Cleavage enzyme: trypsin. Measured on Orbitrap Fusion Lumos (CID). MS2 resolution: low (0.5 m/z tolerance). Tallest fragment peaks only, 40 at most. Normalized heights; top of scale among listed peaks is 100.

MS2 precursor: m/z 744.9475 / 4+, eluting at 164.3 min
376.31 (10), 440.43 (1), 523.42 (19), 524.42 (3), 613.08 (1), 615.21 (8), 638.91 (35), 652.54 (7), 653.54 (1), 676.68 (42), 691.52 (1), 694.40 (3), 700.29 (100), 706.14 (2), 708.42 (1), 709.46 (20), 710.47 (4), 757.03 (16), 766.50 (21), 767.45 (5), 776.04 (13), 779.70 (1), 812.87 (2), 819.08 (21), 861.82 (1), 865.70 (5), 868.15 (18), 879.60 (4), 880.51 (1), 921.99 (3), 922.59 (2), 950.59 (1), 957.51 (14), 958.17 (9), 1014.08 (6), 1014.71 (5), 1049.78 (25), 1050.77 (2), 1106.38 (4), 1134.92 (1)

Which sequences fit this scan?
1) (tmt)-SVK(tmt)PQILSVFGDIALAIGGEFK(tmt) - confident

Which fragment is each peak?
mz,ion
1049.78,b16^2
766.50,y5
709.46,y4
523.42,y2
868.15,y15-H2O^2
957.51,b14^2
376.31,y1
652.54,y3
1014.08,b15^2
865.70,b12^2
767.45,y5 M+1
879.60,y6
1106.38,b17^2
921.99,b13^2
524.42,y2 M+1
706.14,b9^2
950.59,y7
880.51,y6 M+1
653.54,y3 M+1